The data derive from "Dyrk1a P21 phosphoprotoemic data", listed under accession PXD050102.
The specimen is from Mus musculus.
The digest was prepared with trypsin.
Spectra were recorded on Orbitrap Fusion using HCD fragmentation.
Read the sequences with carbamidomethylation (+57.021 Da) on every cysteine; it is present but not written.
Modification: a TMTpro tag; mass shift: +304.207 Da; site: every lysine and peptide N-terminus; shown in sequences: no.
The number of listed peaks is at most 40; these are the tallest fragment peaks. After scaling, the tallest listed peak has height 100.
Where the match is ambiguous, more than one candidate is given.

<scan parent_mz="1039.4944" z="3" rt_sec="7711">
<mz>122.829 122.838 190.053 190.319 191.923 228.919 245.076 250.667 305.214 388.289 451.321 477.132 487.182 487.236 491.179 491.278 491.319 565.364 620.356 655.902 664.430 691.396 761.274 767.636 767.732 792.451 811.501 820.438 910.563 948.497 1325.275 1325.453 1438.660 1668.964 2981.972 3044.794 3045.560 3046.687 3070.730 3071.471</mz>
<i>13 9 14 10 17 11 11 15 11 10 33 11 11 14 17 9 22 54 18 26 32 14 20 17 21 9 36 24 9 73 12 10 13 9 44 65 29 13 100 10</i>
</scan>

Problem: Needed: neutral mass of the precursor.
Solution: Using (m/z − 1.00728) × 3, the mass is 3115.461 Da.

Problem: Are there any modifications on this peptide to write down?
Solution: Yes, list phosphorylation on S13.

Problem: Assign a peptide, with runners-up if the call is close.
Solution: SLDAEQPDYDLDS[Phospho]EDEVFVNK, 90%; SLDAEQPDY[Phospho]DLDSEDEVFVNK, 5%
The site of the modification is ambiguous.

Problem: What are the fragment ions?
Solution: [(305.214, "intact tag"), (451.321, "y1"), (491.179, "PDYD internal"), (565.364, "y2"), (620.356, "b3"), (664.430, "y3"), (691.396, "b4"), (811.501, "y4"), (820.438, "b5"), (910.563, "y5"), (948.497, "b6"), (1438.660, "b10")]

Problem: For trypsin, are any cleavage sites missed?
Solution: Missed cleavages: none.

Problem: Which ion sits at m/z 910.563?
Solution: Ion: y5. m/z: 910.563. Corresponds to the last 5 residues (VFVNK), charge 1+.